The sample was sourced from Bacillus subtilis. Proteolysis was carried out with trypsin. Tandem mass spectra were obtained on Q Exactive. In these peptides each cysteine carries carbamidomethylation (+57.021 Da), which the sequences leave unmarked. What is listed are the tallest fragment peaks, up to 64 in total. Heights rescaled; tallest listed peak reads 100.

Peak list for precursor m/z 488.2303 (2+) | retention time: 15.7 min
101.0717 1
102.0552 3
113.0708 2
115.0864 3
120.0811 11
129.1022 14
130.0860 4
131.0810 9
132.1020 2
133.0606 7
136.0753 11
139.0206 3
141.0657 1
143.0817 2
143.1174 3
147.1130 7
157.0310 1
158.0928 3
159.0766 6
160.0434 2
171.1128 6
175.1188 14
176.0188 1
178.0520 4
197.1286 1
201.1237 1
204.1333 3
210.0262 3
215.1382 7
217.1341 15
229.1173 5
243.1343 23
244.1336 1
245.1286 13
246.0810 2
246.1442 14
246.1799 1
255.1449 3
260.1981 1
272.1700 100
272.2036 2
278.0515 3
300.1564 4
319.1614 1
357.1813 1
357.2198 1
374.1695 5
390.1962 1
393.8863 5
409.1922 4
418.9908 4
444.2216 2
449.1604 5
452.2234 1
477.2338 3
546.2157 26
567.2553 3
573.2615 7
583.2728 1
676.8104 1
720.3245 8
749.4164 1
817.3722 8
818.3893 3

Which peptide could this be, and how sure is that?
* GTPFEGDPR | 0.99

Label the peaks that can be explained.
ion	m/z
imm(E)	102.0552
imm(F)	120.0811
a2	131.0810
b2-18	141.0657
y1-17	158.0928
b2	159.0766
y1	175.1188
int(PF-28)	217.1341
int(PF)	245.1286
y2-17	255.1449
y2	272.1700
int(PFE)	374.1695
y7(2+)	409.1922
y4	444.2216
int(PFEGD)	546.2157
y5	573.2615
y6	720.3245
y7	817.3722

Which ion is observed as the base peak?
m/z 272.1700 corresponds to y2, i.e. the last 2 residues (PR), charge 1+.

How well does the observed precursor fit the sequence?
The theoretical value, m/z 488.2302, yields a relative error of +0.3 ppm.